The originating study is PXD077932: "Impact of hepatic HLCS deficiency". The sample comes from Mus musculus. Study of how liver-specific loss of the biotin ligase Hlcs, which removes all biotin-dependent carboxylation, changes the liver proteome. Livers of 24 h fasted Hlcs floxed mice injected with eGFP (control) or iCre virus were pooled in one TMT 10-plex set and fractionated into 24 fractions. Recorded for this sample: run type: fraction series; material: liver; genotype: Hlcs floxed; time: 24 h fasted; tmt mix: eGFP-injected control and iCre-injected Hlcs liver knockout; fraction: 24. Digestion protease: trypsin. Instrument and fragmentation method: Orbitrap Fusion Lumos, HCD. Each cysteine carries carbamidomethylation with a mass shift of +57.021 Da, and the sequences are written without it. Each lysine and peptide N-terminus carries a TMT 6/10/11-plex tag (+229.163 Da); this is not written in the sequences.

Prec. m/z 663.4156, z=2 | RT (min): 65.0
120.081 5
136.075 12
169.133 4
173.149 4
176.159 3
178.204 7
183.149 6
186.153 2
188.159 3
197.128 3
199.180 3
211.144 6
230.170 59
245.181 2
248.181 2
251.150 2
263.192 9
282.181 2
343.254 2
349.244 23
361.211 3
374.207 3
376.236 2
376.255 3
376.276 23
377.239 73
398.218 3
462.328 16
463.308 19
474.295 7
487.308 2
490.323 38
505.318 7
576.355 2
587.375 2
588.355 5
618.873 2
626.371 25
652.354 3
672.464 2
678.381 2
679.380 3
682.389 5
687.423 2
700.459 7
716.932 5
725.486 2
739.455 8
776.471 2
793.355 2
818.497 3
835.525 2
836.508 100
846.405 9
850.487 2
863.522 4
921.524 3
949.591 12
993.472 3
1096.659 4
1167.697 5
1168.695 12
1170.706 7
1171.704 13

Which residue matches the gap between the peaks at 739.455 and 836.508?
Subtraction gives 97.053, which matches the residue mass of proline (P) (97.053).

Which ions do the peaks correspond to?
y1+ 376.276; y2+ 463.308; y3+ 626.371; y4+ 739.455; y5+ 836.508; y6+ 949.591; b1+ 377.239; b2+ 490.323; b3+ 587.375; b4+ 700.459; b5+ 863.522; y5-H2O+ 818.497; a1+ 349.244; a2+ 462.328; a4+ 672.464; a5+ 835.525; internal-IP-CO 183.149; internal-IP 211.144; internal-PLY 374.207; imm. F 120.081; imm. Y 136.075; tag ion 230.170

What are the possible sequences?
1) FIPLYSK (99%)

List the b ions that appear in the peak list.
b1, b2, b3, b4 and b5.

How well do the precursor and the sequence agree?
The theoretical m/z is 663.4153, which gives an error of +0.4 ppm.